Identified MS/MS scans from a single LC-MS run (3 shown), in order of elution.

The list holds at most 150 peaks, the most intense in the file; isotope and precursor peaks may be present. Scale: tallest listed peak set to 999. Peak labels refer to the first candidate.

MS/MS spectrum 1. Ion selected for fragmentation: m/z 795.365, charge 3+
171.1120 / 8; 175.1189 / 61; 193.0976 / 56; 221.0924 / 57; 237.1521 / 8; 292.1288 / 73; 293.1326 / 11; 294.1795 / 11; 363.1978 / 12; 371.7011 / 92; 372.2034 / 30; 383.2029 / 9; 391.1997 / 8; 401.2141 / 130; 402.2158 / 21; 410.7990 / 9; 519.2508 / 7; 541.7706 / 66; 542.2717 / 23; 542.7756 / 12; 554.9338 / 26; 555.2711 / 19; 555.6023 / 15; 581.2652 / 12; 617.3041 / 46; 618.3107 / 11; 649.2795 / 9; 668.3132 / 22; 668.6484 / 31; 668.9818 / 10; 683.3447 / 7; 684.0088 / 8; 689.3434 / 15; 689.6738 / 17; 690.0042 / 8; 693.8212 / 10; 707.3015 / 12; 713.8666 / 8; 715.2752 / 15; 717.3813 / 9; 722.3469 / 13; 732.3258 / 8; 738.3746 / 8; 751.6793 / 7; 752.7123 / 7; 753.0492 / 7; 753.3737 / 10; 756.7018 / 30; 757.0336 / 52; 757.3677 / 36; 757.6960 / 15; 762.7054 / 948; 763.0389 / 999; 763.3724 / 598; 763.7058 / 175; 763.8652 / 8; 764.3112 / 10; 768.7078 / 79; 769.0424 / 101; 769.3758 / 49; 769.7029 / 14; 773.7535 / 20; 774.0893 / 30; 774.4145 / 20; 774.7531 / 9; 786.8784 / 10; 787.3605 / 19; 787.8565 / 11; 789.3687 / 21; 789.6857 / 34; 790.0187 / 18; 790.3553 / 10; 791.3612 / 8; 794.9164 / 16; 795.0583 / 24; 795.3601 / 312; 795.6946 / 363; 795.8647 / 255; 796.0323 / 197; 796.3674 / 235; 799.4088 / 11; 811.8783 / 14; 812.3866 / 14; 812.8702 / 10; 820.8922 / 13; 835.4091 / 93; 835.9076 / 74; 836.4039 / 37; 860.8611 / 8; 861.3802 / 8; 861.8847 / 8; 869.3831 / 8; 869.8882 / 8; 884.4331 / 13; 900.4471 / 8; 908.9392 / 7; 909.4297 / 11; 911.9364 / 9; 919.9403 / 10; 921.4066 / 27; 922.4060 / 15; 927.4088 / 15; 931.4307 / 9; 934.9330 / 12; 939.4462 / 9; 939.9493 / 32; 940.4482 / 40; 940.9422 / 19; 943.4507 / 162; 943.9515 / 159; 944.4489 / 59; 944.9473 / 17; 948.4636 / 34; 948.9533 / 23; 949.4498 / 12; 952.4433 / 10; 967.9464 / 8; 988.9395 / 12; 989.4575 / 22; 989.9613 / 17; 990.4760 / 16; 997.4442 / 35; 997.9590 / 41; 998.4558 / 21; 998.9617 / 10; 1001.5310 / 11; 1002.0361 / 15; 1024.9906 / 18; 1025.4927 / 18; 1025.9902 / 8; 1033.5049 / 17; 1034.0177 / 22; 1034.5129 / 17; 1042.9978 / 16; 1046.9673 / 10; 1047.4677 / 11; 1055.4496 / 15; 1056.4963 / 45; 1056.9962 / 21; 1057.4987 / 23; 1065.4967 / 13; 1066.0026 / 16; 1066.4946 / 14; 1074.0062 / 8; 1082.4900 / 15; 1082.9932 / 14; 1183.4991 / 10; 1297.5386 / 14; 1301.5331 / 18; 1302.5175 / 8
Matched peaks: y1+ +R (175.1189), y3+ +PE (401.2141), y5+ +FS[Phospho] (715.2752), y14++ (869.3831), y17++ +GAQ (997.4442), y18++ +V (1046.9673), y19++ +A (1082.4900), b2+ +GY (221.0924), b3+ +A (292.1288), b4+ +V (391.1997), b6+ +GA (519.2508), b16++ (835.4091), b17++ +F (908.9392), y3-H2O+ (383.2029), y5-H3PO4+ (617.3041), y6-H3PO4+ (732.3258), y7-H3PO4+ (861.3802), y12-H3PO4++ (693.8212), y14-NH3++ (860.8611), y15-H3PO4++ (884.4331), y16-H3PO4++ (919.9403), y17-H3PO4++ (948.4636), y17-NH3++ (988.9395), y19-H3PO4++ (1033.5049), b18-H3PO4++ (943.4507), b20-H3PO4++ (1056.4963), a2+ (193.0976), precursor-H3PO4+++ (762.7054), precursor-H2O+++ (789.3687), precursor-NH3+++ (789.6857), precursor+++ (795.3601), AV internal (171.1120), b3+ isotope (293.1326), y3+ isotope (402.2158), y5-H3PO4+ isotope (618.3107), precursor-H3PO4+++ isotope (763.0389), precursor-H3PO4+++ 2nd isotope (763.3724), precursor-H3PO4+++ 3rd isotope (763.7058), precursor-NH3+++ isotope (790.0187), precursor-NH3+++ 2nd isotope (790.3553), precursor+++ isotope (795.6946), precursor+++ 2nd isotope (796.0323), precursor+++ 3rd isotope (796.3674), b16++ isotope (835.9076), b16++ 2nd isotope (836.4039), y14++ isotope (869.8882), b18-H3PO4++ isotope (943.9515), b18-H3PO4++ 2nd isotope (944.4489), b18-H3PO4++ 3rd isotope (944.9473), y18++ isotope (1047.4677), b20-H3PO4++ isotope (1056.9962), b20-H3PO4++ 2nd isotope (1057.4987), y19++ isotope (1082.9932)
Candidates, best first:
1. GYAVGAQPRPSANREDFS[Phospho]PER: highly likely, 90%
PTMs: phosphorylation on S18; Share of listed intensity explained: 72%; From protein: E3 ubiquitin-protein ligase RBBP6 (Rbbp6, P97868)

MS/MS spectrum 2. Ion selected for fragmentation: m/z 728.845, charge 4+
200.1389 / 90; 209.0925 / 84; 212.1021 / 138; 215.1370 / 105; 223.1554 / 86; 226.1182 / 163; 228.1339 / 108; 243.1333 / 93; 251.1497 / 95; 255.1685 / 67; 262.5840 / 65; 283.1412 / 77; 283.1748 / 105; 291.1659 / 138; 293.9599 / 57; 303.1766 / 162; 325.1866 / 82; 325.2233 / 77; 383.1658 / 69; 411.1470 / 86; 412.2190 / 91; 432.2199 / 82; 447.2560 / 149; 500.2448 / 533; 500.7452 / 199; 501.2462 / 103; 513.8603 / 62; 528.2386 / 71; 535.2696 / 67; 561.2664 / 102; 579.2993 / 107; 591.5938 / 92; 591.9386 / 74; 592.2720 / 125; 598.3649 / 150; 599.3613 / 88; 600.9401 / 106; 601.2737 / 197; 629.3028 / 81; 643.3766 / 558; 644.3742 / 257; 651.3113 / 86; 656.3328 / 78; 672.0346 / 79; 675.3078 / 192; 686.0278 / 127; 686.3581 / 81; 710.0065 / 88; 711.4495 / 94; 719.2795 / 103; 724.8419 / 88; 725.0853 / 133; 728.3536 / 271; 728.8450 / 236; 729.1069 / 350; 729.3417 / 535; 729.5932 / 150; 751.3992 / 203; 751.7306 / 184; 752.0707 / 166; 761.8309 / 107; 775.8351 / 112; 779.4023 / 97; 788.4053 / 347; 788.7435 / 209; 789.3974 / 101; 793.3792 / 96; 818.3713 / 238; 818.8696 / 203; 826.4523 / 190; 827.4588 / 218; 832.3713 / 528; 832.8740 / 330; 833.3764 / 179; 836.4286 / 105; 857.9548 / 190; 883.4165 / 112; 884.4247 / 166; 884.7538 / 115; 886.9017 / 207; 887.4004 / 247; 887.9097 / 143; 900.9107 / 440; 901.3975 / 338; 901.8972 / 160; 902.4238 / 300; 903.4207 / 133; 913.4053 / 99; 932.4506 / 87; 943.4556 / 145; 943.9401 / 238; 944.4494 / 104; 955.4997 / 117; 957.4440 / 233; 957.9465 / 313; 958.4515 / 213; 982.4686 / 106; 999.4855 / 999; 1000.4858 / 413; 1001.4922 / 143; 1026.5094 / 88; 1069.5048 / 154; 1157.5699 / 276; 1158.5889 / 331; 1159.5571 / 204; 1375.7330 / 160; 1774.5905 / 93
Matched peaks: y2+ +QR (303.1766), y3+ +E (432.2199), y4+ +E (561.2664), y5+ +N (675.3078), y6+ +L (788.4053), y7+ +N (902.4238), y8+ +P (999.4855), y8++ (500.2448), y17++ (1069.5048), y21+++ (884.4247), b11++ (719.2795), b12++ +I (775.8351), b13++ +L (832.3713), b14++ +H (900.9107), b14+++ (600.9401), b15++ +L (957.4440), b22+++ (913.4053), y8-NH3+ (982.4686), b5-H2O+ (629.3028), precursor++++ (728.8450), LPN internal (325.1866), y8++ isotope (500.7452), y8++ 2nd isotope (501.2462), b14+++ isotope (601.2737), b13++ isotope (832.8740), b13++ 2nd isotope (833.3764), y21+++ isotope (884.7538), y7+ isotope (903.4207), b15++ isotope (957.9465), b15++ 2nd isotope (958.4515), y8+ isotope (1000.4858), y8+ 2nd isotope (1001.4922)
Candidates, best first:
1. FNKEQQNAFYEILHLPNLNEEQR, carrying a calcium ion in place of two protons (+37.947 Da) at an undetermined site: highly likely, 90%
From protein: Immunoglobulin G-binding protein A (spa, P38507)

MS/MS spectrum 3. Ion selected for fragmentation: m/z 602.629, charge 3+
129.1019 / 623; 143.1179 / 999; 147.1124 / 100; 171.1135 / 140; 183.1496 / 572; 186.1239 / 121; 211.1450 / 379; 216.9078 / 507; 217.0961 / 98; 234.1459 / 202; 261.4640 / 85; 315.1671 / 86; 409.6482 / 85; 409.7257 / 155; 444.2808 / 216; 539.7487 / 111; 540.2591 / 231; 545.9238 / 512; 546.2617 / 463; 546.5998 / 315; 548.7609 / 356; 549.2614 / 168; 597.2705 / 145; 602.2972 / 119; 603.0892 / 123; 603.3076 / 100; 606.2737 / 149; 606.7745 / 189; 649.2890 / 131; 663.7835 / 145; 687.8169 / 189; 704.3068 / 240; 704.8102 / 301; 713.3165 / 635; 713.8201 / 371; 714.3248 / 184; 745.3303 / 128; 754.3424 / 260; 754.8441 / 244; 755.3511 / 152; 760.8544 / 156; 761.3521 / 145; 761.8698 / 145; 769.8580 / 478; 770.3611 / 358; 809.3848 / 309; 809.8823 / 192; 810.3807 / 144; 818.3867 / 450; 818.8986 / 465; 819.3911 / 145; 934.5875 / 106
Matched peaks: y1+ +K (147.1124), y2+ +S (234.1459), y4+ +PI (444.2808), y11++ (606.2737), y12++ +D (663.7835), y13++ +V (713.3165), y14++ +L (769.8580), y15++ +P (818.3867), y15+++ (545.9238), b2+ +GL (171.1135), y1-H2O+ (129.1019), y11-H2O++ (597.2705), y13-H2O++ (704.3068), y13-NH3++ (704.8102), y14-H2O++ (760.8544), y15-H2O++ (809.3848), a2+ (143.1179), LP-CO internal (183.1496), LP internal (211.1450), NTV internal (315.1671), y15+++ isotope (546.2617), y15+++ 2nd isotope (546.5998), y11++ isotope (606.7745), y13++ isotope (713.8201), y13++ 2nd isotope (714.3248), y14-H2O++ isotope (761.3521), y14++ isotope (770.3611), y15-H2O++ isotope (809.8823), y15-H2O++ 2nd isotope (810.3807)
Candidates, best first:
1. GLPLVDDGGWNTVPISK and a calcium ion in place of two protons (+37.947 Da), position not fixed by the fragments: highly likely, 90%
From protein: Eukaryotic translation initiation factor 4 gamma 1 (Eif4g1, Q6NZJ6)

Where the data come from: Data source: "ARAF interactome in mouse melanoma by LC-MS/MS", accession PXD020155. Material from Mus musculus was analysed. Experimental condition: strain: NRAS-mutated mouse melanoma cells; material: cultured melanoma cells; medium: HAM F-12 with 10% fetal bovine serum; extract: anti-ARAF immunoprecipitation, on-bead tryptic digest. Peptides were generated by digestion with trypsin. How were the spectra acquired? On Q Exactive HF-X, using HCD.